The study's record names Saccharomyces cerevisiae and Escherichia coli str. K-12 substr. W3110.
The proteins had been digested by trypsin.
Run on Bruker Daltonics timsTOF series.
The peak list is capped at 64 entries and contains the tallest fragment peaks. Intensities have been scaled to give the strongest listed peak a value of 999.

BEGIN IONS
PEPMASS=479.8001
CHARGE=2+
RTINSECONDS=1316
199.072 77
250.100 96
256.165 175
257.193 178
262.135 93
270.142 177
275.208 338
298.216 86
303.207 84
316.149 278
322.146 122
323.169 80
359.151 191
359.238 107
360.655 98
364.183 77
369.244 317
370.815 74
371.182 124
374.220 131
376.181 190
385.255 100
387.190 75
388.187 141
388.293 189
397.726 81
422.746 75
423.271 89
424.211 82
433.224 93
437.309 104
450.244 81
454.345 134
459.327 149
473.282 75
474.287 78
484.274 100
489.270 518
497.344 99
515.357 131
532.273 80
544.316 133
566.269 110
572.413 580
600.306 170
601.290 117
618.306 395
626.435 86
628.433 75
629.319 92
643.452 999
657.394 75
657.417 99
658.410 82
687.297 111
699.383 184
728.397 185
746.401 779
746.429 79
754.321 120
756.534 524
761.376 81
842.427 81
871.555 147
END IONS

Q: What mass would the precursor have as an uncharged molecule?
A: Neutral mass: 957.586 Da; formula: (m/z − 1.00728) × 2.

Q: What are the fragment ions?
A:
256.165  internal ALA
275.208  y2
316.149  b3
387.190  b4
388.293  y3
459.327  y4
572.413  y5
643.452  y6
756.534  y7
871.555  y8

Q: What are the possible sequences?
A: SDLALALKK, probability 0.99

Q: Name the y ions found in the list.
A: y2, y3, y4, y5, y6, y7 and y8.

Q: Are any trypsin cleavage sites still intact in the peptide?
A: Total missed: 1 (after K8).

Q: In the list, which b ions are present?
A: b3 and b4.

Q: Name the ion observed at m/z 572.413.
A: The signal at m/z 572.413 is annotated y5: the last 5 residues (LALKK), charge 1+.